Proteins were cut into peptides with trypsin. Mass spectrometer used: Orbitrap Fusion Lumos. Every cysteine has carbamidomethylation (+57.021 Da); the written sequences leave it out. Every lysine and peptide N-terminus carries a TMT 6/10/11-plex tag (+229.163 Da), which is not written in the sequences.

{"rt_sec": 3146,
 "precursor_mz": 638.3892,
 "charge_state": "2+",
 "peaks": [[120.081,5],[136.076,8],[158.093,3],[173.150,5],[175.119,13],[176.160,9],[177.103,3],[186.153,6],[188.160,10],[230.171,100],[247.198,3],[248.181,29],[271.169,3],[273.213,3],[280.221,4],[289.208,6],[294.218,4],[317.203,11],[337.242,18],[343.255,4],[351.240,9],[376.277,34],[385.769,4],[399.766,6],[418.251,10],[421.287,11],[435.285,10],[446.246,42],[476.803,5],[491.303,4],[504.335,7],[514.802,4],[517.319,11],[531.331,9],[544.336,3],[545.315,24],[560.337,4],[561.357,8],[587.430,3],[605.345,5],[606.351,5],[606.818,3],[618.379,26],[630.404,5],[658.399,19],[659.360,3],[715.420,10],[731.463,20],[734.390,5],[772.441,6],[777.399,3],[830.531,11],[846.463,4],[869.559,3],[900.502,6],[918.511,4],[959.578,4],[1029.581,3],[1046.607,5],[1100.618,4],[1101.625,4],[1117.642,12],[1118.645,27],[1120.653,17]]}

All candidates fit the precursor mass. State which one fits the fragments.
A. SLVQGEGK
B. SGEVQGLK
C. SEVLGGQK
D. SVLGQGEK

SEVLGGQK (C). Matched b and y ion counts: 4 for A, 4 for B, 14 for C and 4 for D.

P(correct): 0.99
Fragment assignments:
  230.171 cleaved tag
  289.208 a1
  317.203 b1
  376.277 y1
  418.251 a2
  446.246 b2
  504.335 y2
  517.319 a3
  544.336 y3-NH3
  545.315 b3
  561.357 y3
  618.379 y4
  630.404 a4
  658.399 b4
  715.420 b5
  731.463 y5
  772.441 b6
  830.531 y6
  900.502 b7
  959.578 y7